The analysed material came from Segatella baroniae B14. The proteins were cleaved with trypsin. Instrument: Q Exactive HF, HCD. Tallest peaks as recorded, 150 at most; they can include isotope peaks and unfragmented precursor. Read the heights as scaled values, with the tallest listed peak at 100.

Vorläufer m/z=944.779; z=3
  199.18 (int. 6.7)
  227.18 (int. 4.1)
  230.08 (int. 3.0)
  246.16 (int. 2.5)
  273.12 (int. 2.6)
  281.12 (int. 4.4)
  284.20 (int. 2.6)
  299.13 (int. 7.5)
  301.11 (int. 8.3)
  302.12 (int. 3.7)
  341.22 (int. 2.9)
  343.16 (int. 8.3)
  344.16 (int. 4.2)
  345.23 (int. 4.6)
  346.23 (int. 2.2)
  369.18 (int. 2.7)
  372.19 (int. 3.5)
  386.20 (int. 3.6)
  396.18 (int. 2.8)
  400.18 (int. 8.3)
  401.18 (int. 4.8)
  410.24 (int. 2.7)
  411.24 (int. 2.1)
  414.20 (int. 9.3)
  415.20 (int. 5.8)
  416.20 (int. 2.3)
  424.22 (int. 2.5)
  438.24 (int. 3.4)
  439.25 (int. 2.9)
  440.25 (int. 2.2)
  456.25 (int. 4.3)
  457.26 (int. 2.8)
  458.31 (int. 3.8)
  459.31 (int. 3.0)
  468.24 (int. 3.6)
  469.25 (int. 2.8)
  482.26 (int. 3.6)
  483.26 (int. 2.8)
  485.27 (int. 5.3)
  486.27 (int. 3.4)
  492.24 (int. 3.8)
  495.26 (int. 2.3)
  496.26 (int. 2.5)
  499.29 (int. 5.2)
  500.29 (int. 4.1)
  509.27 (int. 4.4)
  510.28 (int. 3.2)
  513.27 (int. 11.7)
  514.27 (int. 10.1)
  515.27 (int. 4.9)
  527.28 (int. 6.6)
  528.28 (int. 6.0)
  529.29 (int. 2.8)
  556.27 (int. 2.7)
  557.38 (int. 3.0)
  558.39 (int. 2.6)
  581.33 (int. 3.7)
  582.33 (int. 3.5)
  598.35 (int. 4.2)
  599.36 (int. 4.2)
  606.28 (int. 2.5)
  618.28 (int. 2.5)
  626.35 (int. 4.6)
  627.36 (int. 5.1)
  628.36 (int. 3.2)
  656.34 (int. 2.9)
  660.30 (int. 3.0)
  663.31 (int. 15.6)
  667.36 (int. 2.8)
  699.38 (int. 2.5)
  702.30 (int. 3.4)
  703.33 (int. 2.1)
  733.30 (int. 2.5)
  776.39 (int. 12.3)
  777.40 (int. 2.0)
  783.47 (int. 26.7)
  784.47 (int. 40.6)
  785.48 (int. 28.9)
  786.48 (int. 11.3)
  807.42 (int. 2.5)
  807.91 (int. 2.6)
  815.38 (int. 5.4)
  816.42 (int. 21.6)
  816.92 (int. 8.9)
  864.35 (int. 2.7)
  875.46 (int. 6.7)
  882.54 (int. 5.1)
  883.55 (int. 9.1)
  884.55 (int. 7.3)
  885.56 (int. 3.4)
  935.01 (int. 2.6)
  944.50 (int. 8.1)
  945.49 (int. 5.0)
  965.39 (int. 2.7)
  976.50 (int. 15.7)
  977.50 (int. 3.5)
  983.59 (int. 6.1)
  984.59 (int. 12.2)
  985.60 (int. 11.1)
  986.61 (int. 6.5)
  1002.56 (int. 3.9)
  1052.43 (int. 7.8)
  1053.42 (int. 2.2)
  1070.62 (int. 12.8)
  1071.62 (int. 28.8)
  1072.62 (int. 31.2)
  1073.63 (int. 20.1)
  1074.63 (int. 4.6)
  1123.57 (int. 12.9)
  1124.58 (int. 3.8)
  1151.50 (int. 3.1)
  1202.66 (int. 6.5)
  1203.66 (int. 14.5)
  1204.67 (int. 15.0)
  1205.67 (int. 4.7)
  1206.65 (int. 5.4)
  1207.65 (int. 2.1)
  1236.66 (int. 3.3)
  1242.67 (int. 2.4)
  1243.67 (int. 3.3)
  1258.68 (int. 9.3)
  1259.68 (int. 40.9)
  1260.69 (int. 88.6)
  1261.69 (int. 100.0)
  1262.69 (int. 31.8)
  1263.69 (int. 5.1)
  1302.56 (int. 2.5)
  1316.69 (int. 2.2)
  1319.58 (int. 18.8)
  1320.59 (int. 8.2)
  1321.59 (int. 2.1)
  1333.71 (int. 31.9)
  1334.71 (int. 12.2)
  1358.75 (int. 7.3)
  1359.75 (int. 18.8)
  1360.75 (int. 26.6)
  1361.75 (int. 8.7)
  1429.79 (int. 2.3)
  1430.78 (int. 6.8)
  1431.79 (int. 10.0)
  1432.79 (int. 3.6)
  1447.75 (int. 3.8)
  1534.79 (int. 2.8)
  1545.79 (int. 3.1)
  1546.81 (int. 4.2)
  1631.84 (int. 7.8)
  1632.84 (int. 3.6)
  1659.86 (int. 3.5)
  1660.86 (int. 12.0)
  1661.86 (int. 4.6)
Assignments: 199.18 = a2, 227.18 = b2, 341.22 = b3, 372.19 = y3-H2O, 618.28 = y5, 660.30 = y12²⁺, 699.38 = b6, 733.30 = y6, 864.35 = y7, 965.39 = y8, 1052.43 = y9, 1151.50 = y10, 1302.56 = y12-NH3, 1319.58 = y12, 1320.59 = y12+i, 1321.59 = y12+2i
Proposed peptides:
1. LLNAWTPTNMGSNIPAVSTMDNNNEK, probability 90%
Molecular formula: C119H190N34O42S2 | Monoisotopic mass: 2831.3218 Da | Explained intensity: 6% | Bond coverage: 10 of 25 | Protein: TonB-dependent outer membrane receptor (PBR_2400, D8DUK7) | Residues: 918-943 | Taxon: Segatella baroniae | Precursor neutral mass: 2831.315 Da | Residues the ladder does not order: A4-T6, P7-I14, P15-A16, N22-K26
Another precursor seems to contribute: TGVPSNPLFTVIGNGSNSK (2+, m/z 944.99): 492.24 = y5, 606.28 = y6, 663.31 = y7, 776.39 = y8, 875.46 = y9, 976.50 = y10, 1123.57 = y11, 1236.66 = y12, 1333.71 = y13, 1447.75 = y14, 1534.79 = y15, 1631.84 = y16